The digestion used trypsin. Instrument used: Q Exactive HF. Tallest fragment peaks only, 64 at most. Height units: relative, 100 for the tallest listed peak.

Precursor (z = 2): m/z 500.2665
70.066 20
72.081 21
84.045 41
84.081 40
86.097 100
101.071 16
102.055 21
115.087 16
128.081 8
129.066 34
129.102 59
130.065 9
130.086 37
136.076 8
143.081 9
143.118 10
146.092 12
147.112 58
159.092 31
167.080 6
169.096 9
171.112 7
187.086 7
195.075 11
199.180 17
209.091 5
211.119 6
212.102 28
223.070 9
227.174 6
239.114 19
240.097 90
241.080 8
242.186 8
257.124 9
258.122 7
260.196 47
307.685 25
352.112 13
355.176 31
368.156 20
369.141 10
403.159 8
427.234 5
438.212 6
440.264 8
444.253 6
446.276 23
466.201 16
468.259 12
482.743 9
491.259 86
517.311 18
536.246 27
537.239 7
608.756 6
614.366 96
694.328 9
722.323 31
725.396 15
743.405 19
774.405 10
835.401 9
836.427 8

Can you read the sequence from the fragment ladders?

The precursor m/z of 500.2665 at charge 2+ translates to a neutral mass of 998.518 Da.

From the C-terminus, the y series, with water plus one proton (19.018) as its origin:
y1 147.112: +128.094 = K
y2 260.196: +113.084 = L/I
y3 446.276: +186.080 = W
y4 517.311: +71.035 = A
y5 614.366: +97.055 = P
y6 743.405: +129.039 = E
The whole peptide (MH+) lies 256.12 above the last y ion, matching maybe Q + Q

The steps fix [256.12 Da]EPAWLK, where a mass stands for residues that they leave open. Leu and Ile weigh the same, so both are written L.

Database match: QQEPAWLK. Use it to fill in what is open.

QQ accounts for the 256.12 gap (calc. 256.117).
Total: 998.519 Da calculated, 998.518 Da from the precursor.

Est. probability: 0.99
Ion assignments: 147.112 (y1+), 260.196 (y2+), 446.276 (y3+), 517.311 (y4+), 614.366 (y5+), 307.685 (y5++), 743.405 (y6+), 257.124 (b2+), 129.102 (y1-H2O+), 130.086 (y1-NH3+), 242.186 (y2-H2O+), 725.396 (y6-H2O+), 427.234 (y7-H2O++), 239.114 (b2-H2O+), 240.097 (b2-NH3+), 368.156 (b3-H2O+), 369.141 (b3-NH3+), 536.246 (b5-H2O+), 722.323 (b6-H2O+), 835.401 (b7-H2O+), 101.071 (a1+), 491.259 (prec-H2O++), 169.096 (int(PA)), 258.122 (int(AW)), 355.176 (int(PAW)), 468.259 (int(PAWL)), 70.066 (imm P), 84.045 (imm E-H2O), 84.081 (imm K-NH3), 86.097 (imm L/I), 102.055 (imm E), 159.092 (imm W)